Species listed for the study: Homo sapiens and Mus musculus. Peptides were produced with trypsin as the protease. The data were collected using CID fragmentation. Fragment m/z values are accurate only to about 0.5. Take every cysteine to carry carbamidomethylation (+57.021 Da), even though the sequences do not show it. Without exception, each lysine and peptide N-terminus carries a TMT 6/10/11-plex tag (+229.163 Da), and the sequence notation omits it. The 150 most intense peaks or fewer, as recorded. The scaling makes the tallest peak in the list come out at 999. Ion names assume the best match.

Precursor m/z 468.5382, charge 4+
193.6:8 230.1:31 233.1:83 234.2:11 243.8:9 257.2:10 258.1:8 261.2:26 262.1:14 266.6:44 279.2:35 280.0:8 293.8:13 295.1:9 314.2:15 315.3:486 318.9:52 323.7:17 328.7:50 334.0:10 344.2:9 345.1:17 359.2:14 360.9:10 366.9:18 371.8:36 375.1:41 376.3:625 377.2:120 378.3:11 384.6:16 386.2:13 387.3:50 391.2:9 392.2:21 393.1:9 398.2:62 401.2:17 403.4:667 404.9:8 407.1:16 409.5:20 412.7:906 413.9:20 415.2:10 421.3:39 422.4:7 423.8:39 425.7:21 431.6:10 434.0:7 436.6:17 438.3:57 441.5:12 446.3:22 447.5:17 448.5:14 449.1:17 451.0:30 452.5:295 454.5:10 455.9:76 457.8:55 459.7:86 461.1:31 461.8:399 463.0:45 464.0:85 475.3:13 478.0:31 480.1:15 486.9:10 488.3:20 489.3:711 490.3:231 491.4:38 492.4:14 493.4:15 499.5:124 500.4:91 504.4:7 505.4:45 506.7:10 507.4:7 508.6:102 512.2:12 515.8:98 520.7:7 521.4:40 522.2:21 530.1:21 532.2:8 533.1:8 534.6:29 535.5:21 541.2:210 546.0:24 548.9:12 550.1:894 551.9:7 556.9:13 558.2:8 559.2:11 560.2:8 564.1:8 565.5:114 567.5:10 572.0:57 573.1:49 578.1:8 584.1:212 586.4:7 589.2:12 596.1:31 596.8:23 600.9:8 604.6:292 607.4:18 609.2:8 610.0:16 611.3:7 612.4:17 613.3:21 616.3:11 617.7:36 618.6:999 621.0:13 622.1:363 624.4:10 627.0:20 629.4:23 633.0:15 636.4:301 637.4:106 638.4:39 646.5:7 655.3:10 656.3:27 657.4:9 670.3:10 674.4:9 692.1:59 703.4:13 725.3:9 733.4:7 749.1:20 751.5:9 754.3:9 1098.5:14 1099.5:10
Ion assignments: y1 +K (376.3), y2 +I (489.3), y3 +F (636.4), y6++ +SGH (459.7), y7++ +L (515.8), y8++ +V (565.5), y9++ +I (622.1), b3 +RQD (629.4), b3++ (315.3), b7++ (521.4), b8++ +G (550.1), b9++ +H (618.6), b9+++ (412.7), b10+++ +F (461.8), b11+++ +I (499.5), b8-H2O++ or b8-NH3++ (541.2), precursor-H2O++++ (464.0), y1 M+1 (377.2), y2 M+1 (490.3), y3 M+1 (637.4)
First choice: RQDIVLSGHFIK
Conf.: very high, 99%
Alternatives: none close
PTMs: only the fixed ones
Calculated mass: 1870.1194 Da
Precursor error: +2.3 ppm
Cleavages seen: 9 of 11
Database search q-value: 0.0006
Neutral mass: 1870.124 Da
Order not fixed by the main ion series: R1-D3